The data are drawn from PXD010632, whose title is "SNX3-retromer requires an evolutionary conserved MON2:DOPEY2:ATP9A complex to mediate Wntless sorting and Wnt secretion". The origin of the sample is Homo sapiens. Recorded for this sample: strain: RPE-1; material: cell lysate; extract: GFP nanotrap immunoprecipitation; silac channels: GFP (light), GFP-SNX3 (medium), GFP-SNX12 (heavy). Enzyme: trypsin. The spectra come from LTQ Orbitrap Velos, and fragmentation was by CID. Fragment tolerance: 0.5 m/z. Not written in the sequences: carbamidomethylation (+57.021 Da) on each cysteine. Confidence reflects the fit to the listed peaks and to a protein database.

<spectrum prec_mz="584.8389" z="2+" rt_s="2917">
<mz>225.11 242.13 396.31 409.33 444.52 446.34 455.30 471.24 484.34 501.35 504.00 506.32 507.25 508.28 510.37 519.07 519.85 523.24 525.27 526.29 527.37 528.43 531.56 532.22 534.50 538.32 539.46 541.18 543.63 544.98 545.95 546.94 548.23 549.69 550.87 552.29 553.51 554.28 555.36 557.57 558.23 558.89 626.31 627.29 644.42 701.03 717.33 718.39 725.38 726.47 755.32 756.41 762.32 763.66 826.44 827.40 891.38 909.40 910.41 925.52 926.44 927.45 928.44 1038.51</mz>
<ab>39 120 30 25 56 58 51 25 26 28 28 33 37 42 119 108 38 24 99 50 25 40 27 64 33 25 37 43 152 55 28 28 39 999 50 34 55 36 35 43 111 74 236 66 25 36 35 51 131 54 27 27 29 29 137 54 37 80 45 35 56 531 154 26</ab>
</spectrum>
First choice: IQTTVTELQK(+8.01) [99%]
Modifications: a heavy SILAC label on K10
Elemental formula: C44[13C]6H89N11[15N]2O18
Theoretical neutral mass: 1167.6591 Da
Precursor error: +3.6 ppm
Backbone bonds with an ion: 6 of 9
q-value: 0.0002
Taxon: Homo sapiens
Order taken from the database: I1-Q2, L8-K10
Peaks accounted for: 225.11 is b2-NH3, 242.13 is b2, 396.31 is y3, 507.25 is y4-H2O, 508.28 is y4-NH3, 525.27 is y4, 626.31 is y5, 644.42 is b6, 725.38 is y6, 726.47 is y6 13C, 755.32 is b7-H2O, 756.41 is b7-NH3, 826.44 is y7, 827.40 is y7 13C, 909.40 is y8-H2O, 927.45 is y8, 928.44 is y8 13C, 1038.51 is y9-NH3